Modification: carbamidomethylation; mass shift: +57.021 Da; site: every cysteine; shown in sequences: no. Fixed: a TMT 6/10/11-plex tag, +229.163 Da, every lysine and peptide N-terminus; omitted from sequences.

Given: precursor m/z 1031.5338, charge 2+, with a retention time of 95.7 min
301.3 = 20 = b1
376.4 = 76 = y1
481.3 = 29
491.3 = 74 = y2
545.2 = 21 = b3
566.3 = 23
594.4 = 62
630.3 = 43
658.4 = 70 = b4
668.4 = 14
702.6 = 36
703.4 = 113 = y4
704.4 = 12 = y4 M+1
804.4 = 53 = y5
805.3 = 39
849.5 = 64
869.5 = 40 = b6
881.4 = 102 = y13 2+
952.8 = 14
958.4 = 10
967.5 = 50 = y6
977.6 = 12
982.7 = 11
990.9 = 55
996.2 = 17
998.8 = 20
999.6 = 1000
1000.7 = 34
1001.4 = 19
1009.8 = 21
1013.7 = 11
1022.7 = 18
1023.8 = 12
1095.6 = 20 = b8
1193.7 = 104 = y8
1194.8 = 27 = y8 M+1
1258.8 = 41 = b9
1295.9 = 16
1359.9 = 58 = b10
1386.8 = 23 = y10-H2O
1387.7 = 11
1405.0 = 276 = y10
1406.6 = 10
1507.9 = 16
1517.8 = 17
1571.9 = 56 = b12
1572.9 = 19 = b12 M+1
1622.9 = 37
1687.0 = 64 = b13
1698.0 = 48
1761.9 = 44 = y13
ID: APM(+15.99)IPNPEYTPDDK
Certainty: confident
Next best: nothing close
PTMs: oxidation on M3
Calculated mass: 2061.0494 Da
Backbone bonds with an ion: 9 of 13
Source protein: Calnexin 1 (PAPYR_8154, A0ABQ8UFE8)
Residues: 330-343
Precursor neutral mass: 2061.053 Da
Order not shown by the fragments: P2-M3, P5-N6, P7-E8, P11-D12

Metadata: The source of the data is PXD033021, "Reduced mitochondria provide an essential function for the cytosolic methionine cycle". Taxon: Paratrimastix pyriformis. The sample: material: cells; tmt channels: differential centrifugation subcellular fractions (LOPIT). enzyme=trypsin. Data were collected with CID fragmentation on Orbitrap Fusion. MS2 resolution: low (0.5 m/z tolerance).